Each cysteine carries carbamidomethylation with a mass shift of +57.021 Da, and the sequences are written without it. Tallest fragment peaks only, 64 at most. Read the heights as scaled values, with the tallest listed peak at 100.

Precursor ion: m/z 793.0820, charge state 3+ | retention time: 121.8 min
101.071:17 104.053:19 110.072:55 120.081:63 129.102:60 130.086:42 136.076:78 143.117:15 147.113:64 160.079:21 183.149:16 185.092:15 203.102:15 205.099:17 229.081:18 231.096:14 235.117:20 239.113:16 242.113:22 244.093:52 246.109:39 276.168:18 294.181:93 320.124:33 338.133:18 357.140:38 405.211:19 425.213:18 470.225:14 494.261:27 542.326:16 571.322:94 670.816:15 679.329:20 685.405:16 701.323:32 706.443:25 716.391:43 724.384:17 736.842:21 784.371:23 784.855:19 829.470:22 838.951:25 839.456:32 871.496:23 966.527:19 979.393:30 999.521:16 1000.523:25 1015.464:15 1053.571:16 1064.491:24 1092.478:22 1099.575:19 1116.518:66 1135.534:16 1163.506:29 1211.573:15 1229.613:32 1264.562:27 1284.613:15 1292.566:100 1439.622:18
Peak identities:
147.11	y(1) +K
542.33	y(5)
716.39	y(7) +SS
829.47	y(8) +I
966.53	y(9) +H
1053.57	y(10) +S
838.95	y(17)++
701.32	b(6)
1211.57	b(12)
129.10	y(1)-H2O
130.09	y(1)-NH3
425.21	int(SHIS)
101.07	Q immonium
110.07	H immonium
136.08	Y immonium
839.46	y(17)++ iso1
Peptide call: YDIAHTPGVAADLSHISSPAQVK (confidence 90%)
Modified residues: none
Chemical formula: C105H165N29O34
Monoisotopic mass: 2376.2074 Da
Error: +7.1 ppm
Intensity explained: 29%
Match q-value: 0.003
Termini: one end was not made by the enzyme

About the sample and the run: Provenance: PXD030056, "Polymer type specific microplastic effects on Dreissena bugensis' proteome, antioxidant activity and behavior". The sample was sourced from Dreissena rostriformis bugensis. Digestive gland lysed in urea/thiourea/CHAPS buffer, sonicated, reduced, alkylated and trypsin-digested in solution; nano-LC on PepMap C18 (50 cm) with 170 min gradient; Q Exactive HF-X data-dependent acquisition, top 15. Sample details: material: digestive gland. Digestion protease: trypsin. Instrument | Q Exactive HF-X.